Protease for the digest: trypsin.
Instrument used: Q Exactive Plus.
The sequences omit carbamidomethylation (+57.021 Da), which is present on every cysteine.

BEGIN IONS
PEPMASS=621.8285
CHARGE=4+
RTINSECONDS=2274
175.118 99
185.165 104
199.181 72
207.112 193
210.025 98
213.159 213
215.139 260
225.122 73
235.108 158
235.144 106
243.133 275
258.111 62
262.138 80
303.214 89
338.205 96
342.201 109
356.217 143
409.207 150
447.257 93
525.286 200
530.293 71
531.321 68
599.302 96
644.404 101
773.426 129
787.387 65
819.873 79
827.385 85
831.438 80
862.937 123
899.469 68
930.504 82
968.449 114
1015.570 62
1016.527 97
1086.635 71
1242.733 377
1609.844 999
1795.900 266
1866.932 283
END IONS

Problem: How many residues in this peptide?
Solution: Residue count: 23.

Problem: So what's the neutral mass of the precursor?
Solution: 2483.285 Da = 4 × (m/z − 1.00728).

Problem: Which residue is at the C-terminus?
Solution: Arginine, i.e. R.

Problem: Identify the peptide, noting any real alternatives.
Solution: ELLVYAADPAM[Oxidation]HAASGNLLLDKR
Confidence in the match: 0.98

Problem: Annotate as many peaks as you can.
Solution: y15 (1609.844), y18 (1866.932), b2 (243.133), y17 (1795.900), a2 (215.139), internal LV (213.159), internal YA-CO (207.112), internal YA (235.108), b3 (356.217), y16(2+) (862.937), internal LLD (342.201), internal LV-CO (185.165), y5 (644.404), y1 (175.118), b3-H2O (338.205), y17(3+) (599.302), internal LVYA (447.257), y2 (303.214), b2-H2O (225.122), y10 (1086.635), y4 (531.321), y9 (1015.570)